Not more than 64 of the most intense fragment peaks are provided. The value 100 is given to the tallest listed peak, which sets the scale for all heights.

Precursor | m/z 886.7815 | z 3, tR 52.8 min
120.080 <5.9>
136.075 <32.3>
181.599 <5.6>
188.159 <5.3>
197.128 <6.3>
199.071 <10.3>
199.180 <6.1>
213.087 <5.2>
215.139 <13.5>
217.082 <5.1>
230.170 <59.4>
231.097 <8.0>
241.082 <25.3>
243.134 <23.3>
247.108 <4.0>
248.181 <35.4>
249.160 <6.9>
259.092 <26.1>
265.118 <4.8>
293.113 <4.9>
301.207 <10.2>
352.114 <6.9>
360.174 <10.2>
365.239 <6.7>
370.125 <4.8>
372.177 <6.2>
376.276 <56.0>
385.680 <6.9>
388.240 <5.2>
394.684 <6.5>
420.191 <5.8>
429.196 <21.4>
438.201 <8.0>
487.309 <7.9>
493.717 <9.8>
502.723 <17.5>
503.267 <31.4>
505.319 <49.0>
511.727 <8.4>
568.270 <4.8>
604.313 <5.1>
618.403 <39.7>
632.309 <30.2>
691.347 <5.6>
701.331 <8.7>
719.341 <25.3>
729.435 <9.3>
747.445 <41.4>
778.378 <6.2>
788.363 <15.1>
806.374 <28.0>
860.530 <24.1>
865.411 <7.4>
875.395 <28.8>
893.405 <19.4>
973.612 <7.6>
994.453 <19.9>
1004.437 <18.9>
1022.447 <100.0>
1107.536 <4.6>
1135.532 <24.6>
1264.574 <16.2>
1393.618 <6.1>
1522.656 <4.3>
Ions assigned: 136.075: Y immonium, 199.071: internal ES-H2O, 215.139: internal EL-CO, 217.082: internal ES, 230.170: intact tag, 231.097: internal EE-CO, 241.082: internal EE-H2O, 243.134: internal EL, 259.092: internal EE, 265.118: internal EY-CO, 293.113: internal EY, 301.207: b(1), 372.177: internal ELE, 376.276: y(1), 388.240: b(2), 487.309: y(6)++, 503.267: b(3), 505.319: y(2), 604.313: a(4), 618.403: y(3), 632.309: b(4), 691.347: a(5), 701.331: b(5)-H2O, 719.341: b(5), 729.435: y(4)-H2O, 747.445: y(4), 778.378: a(6), 788.363: b(6)-H2O, 806.374: b(6), 860.530: y(5), 865.411: a(7), 875.395: b(7)-H2O, 893.405: b(7), 973.612: y(6), 994.453: a(8), 1004.437: b(8)-H2O, 1022.447: b(8), 1107.536: a(9), 1135.532: b(9), 1264.574: b(10), 1393.618: b(11), 1522.656: b(12)
Match: (tmt)-ASDESSSELEEEYLIELEK(tmt)
Estimated confidence: very high, 99%
Mods: a TMT 6/10/11-plex tag on the N-terminus and a TMT 6/10/11-plex tag on K19
Cleavages seen: 18 of 18
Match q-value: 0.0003
Protein match: Tetratricopeptide repeat domain 1 (Ttc1, A0ABK0LFF9)
Species: Rattus norvegicus
Residues whose order the peaks leave open: none

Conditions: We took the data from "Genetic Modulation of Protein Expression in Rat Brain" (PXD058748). Biological source: Rattus norvegicus. The sample: material: whole brain. Digestion: trypsin. Mass spectrometer Orbitrap Fusion, fragmentation HCD.